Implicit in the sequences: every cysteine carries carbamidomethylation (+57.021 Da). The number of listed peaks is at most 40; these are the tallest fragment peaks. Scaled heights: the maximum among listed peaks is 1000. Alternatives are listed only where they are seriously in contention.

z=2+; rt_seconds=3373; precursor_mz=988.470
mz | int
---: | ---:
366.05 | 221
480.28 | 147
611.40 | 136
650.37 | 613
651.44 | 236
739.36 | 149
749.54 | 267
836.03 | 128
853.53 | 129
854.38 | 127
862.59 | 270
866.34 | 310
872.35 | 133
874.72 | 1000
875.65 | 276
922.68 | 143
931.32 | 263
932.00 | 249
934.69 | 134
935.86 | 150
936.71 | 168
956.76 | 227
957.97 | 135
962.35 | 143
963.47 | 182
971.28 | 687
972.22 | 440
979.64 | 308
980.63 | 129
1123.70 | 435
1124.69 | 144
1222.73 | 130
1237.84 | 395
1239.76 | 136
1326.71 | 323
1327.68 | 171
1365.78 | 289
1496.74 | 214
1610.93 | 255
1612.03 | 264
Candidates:
  DLHNM[Oxidation]QNGSTLVCTLTR	0.99
Monoisotopic mass: 1974.9251 Da | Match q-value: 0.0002 | Protein's organism: Homo sapiens | Neutral mass: 1974.925 Da | Residues whose order the peaks leave open: M5-Q6, N7-S9, C13-R17
Assigned peaks: y5 at 650.37, y6 at 749.54, y7 at 862.59, y8 at 963.47, y11^2+ at 611.40, y13 at 1496.74, y14 at 1610.93, y15^2+ at 874.72, y16^2+ at 931.32, b3 at 366.05, b4 at 480.28, b12 at 1326.71, precursor-H2O^2+ at 979.64, y5 13C at 651.44, b12 13C at 1327.68, y14 13C at 1612.03

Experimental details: Digestion protease: trypsin. The spectra come from LTQ Orbitrap Elite, and fragmentation was by CID. Low-resolution MS/MS; allow 0.5 m/z on fragment masses.